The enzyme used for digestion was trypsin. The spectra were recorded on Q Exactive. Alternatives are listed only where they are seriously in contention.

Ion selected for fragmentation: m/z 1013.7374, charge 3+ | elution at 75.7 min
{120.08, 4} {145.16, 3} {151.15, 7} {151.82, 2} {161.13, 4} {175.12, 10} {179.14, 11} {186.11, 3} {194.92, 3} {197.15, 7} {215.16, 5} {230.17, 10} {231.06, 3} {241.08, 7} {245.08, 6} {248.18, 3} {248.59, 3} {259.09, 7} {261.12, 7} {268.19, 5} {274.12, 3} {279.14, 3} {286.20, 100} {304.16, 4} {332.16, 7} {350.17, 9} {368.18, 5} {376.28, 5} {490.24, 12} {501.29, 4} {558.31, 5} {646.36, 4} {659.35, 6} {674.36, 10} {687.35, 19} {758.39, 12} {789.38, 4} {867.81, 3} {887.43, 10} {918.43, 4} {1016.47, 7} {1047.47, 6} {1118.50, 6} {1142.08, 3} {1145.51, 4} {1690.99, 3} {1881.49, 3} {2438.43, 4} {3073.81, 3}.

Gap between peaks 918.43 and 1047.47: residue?
The gap amounts to 129.04; the matching residue is glutamate (E) at residue mass 129.04.

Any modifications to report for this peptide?
Yes, list a TMT 6/10/11-plex tag on the N-terminus, phosphorylation on S14 and phosphorylation on S16.

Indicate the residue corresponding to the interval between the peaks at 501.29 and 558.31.
The match is glycine (G): gap 57.02, residue mass 57.02.

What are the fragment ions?
y1+ = 175.12; y2+ = 304.16; y3+ = 490.24; y5+ = 674.36; y6+ = 789.38; y7+ = 918.43; y8+ = 1047.47; y9+ = 1118.50; b3+ = 501.29; b4+ = 558.31; b5+ = 687.35; b6+ = 758.39; b7+ = 887.43; b8+ = 1016.47; b9+ = 1145.51; a5+ = 659.35; cleaved tag = 230.17

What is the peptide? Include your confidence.
[TMT6plex]-AEAGEAEEEAGAGS[Phospho]GS[Phospho]EAEEDALWER
Confidence in the match: 99%

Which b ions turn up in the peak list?
b3, b4, b5, b6, b7, b8 and b9.